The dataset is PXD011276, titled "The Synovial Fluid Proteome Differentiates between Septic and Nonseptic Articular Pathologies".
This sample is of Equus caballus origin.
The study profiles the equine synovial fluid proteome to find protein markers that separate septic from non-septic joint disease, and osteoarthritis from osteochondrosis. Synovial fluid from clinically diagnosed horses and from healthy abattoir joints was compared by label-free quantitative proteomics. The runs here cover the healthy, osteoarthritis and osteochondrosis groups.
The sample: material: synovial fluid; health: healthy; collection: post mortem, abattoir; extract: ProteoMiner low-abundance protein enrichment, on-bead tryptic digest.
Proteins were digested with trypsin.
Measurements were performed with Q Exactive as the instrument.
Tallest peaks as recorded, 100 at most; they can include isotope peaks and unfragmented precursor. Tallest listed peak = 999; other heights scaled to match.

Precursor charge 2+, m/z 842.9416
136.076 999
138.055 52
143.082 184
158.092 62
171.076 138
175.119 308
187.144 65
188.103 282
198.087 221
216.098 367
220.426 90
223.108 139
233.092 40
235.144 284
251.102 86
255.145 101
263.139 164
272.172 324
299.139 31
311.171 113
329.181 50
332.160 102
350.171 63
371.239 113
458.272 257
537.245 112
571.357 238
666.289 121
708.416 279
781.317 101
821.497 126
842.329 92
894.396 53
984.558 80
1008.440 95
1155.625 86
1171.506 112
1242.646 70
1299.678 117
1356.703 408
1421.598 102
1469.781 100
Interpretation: NTLGGSGNYLHLSVPR
Confidence in the match: very strong
Mods: none | Error: -0.4 ppm | Explained intensity: 68% | Precursor neutral mass: 1683.869 Da | Specificity: one end was not made by the enzyme
Matched peaks: 136.076 imm. Y; 158.092 y1-NH3; 175.119 y1; 188.103 a2; 198.087 b2-H2O; 216.098 b2; 255.145 y2-NH3; 272.172 y2; 311.171 b3-H2O; 329.181 b3; 371.239 y3; 458.272 y4; 571.357 y5; 708.416 y6; 821.497 y7; 984.558 y8; 1155.625 y10; 1242.646 y11; 1299.678 y12; 1356.703 y13; 1469.781 y14